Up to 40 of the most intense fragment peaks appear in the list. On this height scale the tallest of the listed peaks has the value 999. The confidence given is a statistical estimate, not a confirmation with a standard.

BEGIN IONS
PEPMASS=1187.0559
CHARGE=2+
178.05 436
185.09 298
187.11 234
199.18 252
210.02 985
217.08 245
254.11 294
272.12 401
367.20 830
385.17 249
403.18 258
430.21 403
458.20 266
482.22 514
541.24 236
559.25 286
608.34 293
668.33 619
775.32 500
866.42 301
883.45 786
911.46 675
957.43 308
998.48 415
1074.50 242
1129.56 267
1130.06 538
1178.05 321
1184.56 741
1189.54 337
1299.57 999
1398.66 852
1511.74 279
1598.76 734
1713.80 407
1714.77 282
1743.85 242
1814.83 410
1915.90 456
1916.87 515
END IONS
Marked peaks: [(367.20, "y3"), (482.22, "y4"), (668.33, "y6"), (883.45, "y8"), (998.48, "y9"), (1184.56, "y10"), (1299.57, "y11"), (1398.66, "y12"), (1511.74, "y13"), (1598.76, "y14"), (1713.80, "y15"), (1814.83, "y16"), (1915.90, "y17"), (185.09, "b2"), (272.12, "b3"), (458.20, "b4"), (559.25, "b5"), (775.32, "b7"), (1074.50, "b10"), (1189.54, "b11"), (866.42, "y8-NH3"), (254.11, "b3-H2O"), (541.24, "b5-H2O"), (957.43, "b9-H2O"), (430.21, "a4"), (1178.05, "precursor-H2O^2+"), (187.11, "internal SV"), (217.08, "internal TD")]
Likeliest peptide: SPSWTTDSLVDWDSKSVDGYK, 90%
Mods: none | Molecular formula: C105H153N25O38 | Mass error: +6.9 ppm | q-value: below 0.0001 | Protein's organism: Arabidopsis thaliana

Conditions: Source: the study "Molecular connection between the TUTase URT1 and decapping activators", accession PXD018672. Sample source (organism): Arabidopsis thaliana. The protein sample was treated with trypsin for digestion.